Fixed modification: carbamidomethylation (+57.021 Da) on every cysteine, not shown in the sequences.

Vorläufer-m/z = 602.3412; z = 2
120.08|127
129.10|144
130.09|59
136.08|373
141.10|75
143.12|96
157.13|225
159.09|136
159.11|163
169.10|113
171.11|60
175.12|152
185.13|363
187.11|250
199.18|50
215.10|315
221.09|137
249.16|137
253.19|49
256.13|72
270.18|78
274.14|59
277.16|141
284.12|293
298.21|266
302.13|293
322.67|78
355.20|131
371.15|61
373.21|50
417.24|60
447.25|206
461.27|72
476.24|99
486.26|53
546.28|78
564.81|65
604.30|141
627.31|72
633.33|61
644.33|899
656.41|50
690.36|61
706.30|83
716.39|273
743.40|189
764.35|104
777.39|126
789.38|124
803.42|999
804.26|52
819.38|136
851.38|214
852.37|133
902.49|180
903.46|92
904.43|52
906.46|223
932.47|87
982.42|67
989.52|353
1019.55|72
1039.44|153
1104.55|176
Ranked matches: {"ALLYVPASNQK": "99%"}
Modified residues: none | Molecular formula: C55H90N14O16 | Calculated mass: 1202.6659 Da | Mass error: +1.6 ppm | Backbone bonds with an ion: 6 of 10 | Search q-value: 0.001 | Protein match: Citramalyl-CoA lyase, mitochondrial (C01G10.7, Q93167) | Organism: Caenorhabditis elegans | Measured neutral mass: 1202.668 Da | Residues the ladder does not order: A1-L2, S8-K11
Annotated peaks: 129.10 y1-H2O; 130.09 y1-NH3; 136.08 imm. Y; 157.13 a2; 185.13 b2; 256.13 int PAS; 274.14 y5 2+; 298.21 b3; 322.67 y6 2+; 355.20 int VPAS; 461.27 b4; 476.24 y4; 627.31 y6-NH3; 644.33 y6; 743.40 y7; 906.46 y8; 1019.55 y9

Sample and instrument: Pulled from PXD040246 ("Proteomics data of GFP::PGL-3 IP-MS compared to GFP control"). The biological source of the sample is Caenorhabditis elegans. Enzyme: trypsin. Instrument used: Orbitrap Exploris 480. Fragmentation used: HCD.